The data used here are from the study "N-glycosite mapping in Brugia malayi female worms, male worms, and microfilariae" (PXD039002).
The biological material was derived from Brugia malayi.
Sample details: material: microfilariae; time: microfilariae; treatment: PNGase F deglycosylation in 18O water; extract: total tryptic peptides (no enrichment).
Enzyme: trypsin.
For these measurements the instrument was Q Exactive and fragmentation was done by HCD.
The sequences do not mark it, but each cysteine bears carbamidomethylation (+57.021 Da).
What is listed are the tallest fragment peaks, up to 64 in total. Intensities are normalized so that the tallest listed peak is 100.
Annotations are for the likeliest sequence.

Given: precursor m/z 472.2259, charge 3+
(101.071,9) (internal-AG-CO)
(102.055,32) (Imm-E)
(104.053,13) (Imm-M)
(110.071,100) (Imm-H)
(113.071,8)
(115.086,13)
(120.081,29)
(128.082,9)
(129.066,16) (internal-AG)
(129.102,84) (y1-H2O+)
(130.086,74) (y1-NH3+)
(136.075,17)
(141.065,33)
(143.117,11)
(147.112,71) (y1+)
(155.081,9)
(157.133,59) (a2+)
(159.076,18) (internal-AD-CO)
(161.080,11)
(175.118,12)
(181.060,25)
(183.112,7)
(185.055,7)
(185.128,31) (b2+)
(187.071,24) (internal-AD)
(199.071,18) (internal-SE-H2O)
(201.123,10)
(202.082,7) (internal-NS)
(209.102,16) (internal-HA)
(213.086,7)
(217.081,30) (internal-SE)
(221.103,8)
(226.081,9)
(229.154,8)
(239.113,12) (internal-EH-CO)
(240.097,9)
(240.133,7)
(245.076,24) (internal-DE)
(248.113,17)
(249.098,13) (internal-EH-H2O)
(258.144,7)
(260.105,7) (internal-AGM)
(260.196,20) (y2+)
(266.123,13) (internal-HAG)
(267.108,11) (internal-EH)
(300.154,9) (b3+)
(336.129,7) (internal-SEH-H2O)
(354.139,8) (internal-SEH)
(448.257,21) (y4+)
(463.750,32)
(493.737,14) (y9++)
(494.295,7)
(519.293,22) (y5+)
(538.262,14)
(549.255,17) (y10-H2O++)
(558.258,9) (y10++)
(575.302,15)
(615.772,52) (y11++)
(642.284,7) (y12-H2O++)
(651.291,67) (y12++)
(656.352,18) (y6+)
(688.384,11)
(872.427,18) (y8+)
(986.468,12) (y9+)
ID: IADENSEHAGMLK
Assignment confidence: 99%
Elemental formula: C58H95N17O22S | Precursor error: +0.0 ppm | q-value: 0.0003 | Protein match: Calsequestrin (bma-csq-1, A0A0H5SQK7) | Protein's organism: Brugia malayi | Observed mass: 1413.656 Da